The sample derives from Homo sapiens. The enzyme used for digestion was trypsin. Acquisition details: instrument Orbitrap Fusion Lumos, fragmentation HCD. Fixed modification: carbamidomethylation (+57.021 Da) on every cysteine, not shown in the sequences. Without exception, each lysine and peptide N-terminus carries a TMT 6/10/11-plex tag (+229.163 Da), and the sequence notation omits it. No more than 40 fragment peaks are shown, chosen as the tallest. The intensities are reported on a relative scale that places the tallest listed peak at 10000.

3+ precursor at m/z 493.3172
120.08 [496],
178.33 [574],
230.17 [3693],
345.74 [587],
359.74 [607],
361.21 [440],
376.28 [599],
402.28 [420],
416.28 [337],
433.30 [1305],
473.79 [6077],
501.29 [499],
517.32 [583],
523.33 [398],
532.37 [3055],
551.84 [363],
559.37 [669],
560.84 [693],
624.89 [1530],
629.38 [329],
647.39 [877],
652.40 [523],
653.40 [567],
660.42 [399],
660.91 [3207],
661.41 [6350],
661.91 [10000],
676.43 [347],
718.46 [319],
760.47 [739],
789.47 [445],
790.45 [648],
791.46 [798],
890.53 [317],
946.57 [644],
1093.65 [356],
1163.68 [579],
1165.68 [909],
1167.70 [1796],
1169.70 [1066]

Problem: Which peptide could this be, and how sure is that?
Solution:
- MKLDVGK: 0.99

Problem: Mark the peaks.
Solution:
473.79 → b4^2+
230.17 → cleaved tag
532.37 → y3
433.30 → y2
647.39 → y4
760.47 → y5
559.37 → y6^2+
946.57 → b4
359.74 → b2^2+
376.28 → y1
361.21 → b1
523.33 → b5^2+
551.84 → b6^2+
416.28 → b3^2+
629.38 → y4-H2O

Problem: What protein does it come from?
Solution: Extended synaptotagmin-1 (ESYT1, Q9BSJ8), residues 416 to 422.

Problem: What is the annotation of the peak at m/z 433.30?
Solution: At m/z 433.30: y2, corresponding to the last 2 residues (GK), charge 1+.

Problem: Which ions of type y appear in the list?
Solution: y1, y2, y3, y4, y5 and y6.

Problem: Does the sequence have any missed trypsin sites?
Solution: 1 skipped, after K2.